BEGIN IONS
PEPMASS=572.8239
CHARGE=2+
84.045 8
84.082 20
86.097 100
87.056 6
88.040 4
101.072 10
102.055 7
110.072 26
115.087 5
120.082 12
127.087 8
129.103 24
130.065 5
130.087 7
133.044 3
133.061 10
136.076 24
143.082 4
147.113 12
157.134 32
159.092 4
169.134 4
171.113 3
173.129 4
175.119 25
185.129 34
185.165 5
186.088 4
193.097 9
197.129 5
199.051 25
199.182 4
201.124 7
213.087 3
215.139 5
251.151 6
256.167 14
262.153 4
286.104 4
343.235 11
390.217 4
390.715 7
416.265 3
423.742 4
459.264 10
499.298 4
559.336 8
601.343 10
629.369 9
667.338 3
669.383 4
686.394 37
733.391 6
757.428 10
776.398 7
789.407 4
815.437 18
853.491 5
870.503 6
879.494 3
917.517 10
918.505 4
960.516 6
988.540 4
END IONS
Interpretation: IAALM(+15.99)DK(+43.01)PVK
ID confidence: very likely, 90%
Mods: oxidation on M5 and carbamylation on K7
Precursor mass error: +0.9 ppm
Cleavages seen: 6 of 9
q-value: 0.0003
Order taken from the database: I1-A2, D6-K7, P8-V9
What each peak is:
* 84.08 = imm. K-NH3
* 86.10 = imm. L/I
* 88.04 = imm. D
* 129.10 = y1-H2O
* 130.09 = y1-NH3
* 147.11 = y1
* 157.13 = a2
* 185.13 = b2
* 256.17 = b3
* 343.24 = y3
* 629.37 = y5
* 776.40 = y6
* 960.52 = y8

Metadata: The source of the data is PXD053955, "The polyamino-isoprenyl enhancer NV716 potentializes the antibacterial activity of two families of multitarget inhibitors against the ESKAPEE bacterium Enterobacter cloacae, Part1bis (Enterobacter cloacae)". Organism of origin: Enterobacter cloacae. The sample was digested using trypsin. Instrument used: Q Exactive Plus. Multiply charged fragments may be listed at their singly charged m/z, since the data were charge-deconvoluted.